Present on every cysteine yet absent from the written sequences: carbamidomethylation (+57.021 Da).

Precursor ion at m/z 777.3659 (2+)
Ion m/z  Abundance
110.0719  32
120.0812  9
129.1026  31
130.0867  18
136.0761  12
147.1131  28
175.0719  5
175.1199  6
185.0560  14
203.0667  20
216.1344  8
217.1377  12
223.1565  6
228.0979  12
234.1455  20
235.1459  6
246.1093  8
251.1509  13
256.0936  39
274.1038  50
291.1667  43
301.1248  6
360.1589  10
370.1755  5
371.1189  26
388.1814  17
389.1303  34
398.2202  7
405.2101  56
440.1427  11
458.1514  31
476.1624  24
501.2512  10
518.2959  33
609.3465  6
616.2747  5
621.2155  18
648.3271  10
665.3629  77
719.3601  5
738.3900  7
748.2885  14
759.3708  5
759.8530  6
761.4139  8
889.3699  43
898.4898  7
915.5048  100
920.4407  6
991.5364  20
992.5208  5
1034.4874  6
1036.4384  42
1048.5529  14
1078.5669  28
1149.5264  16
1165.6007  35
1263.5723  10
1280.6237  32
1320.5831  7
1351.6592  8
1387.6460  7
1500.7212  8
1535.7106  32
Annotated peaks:
m/z 915.5048: y8
m/z 665.3629: y6
m/z 405.2101: y4
m/z 274.1038: b3
m/z 889.3699: b8
m/z 291.1667: y3
m/z 1036.4384: b9
m/z 256.0936: b3-18
m/z 1165.6007: y10
m/z 389.1303: b4
m/z 518.2959: y5
m/z 1280.6237: y11
m/z 110.0719: imm H
m/z 458.1514: b5-18
m/z 129.1026: y1-18
m/z 147.1131: y1
m/z 1078.5669: y9
m/z 371.1189: b4-18
m/z 476.1624: b5
m/z 234.1455: y2
m/z 203.0667: b2
m/z 130.0867: y1-17
m/z 621.2155: b6-18
m/z 388.1814: y4-17
m/z 1149.5264: b10
m/z 185.0560: b2-18
m/z 251.1509: int HL
m/z 136.0761: imm Y
m/z 1263.5723: b11
m/z 120.0812: imm F
m/z 761.4139: y7-17
m/z 246.1093: a3
m/z 1351.6592: y12
m/z 216.1344: y2-18
m/z 398.2202: int HLF
m/z 1320.5831: b12
m/z 223.1565: int HL-28
m/z 175.0719: a2
Proposed sequence: [+27.9949]-SSADSYHLFINGSK (prob. 0.70); else S[+27.9949]SADSYHLFINGSK (prob. 0.10); else SS[+27.9949]ADSYHLFINGSK (prob. 0.10)
Localization is not certain.
Protein match: Biotin carboxylase (SMACR_09567, A0A8S8ZG96)
Organism: Sordaria macrospora

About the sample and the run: Species of origin: Sordaria macrospora. Sample details: material: mycelium; medium: Sordaria Westergaard's medium with 50 nM biotin and 40 mg/L arginine; time: 4 days growth; treatment: biotin boost 10 µM, 30 min; extract: biotin affinity purification (Strep-Tactin). Peptides were generated by digestion with trypsin. Instrument | Q Exactive HF. Note that fragments of known charge are reported as if singly charged.